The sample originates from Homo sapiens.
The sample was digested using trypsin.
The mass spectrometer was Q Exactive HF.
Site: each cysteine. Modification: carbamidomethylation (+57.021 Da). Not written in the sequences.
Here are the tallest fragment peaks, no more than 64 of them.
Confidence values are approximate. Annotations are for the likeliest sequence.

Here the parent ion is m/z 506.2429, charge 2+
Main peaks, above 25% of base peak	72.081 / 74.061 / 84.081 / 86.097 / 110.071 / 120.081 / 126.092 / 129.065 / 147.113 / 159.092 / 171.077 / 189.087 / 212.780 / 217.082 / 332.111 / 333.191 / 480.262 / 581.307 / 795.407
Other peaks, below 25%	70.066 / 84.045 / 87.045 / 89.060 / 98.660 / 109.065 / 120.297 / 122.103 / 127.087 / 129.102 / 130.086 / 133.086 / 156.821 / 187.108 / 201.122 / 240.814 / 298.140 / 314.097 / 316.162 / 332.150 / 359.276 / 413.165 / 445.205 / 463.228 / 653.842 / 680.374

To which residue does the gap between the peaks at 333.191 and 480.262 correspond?
Measured gap 147.071 versus residue mass 147.068: a match to phenylalanine (F).

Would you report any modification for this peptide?
No modifications to list.

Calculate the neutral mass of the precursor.
1010.471 Da, where the mass equals 2 times (m/z − 1.00728).

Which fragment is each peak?
147.113 [y1] | 333.191 [y2] | 480.262 [y3] | 581.307 [y4] | 680.374 [y5] | 795.407 [y6] | 217.082 [b2] | 332.111 [b3] | 129.102 [y1-H2O] | 130.086 [y1-NH3] | 316.162 [y2-NH3] | 463.228 [y3-NH3] | 314.097 [b3-H2O] | 413.165 [b4-H2O] | 74.061 [a1] | 189.087 [a2] | 201.122 [VT internal] | 72.081 [imm(V)] | 84.081 [imm(K-NH3)] | 120.081 [imm(F)] | 159.092 [imm(W)]

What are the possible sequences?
{"TDDVTFWK": "firm"}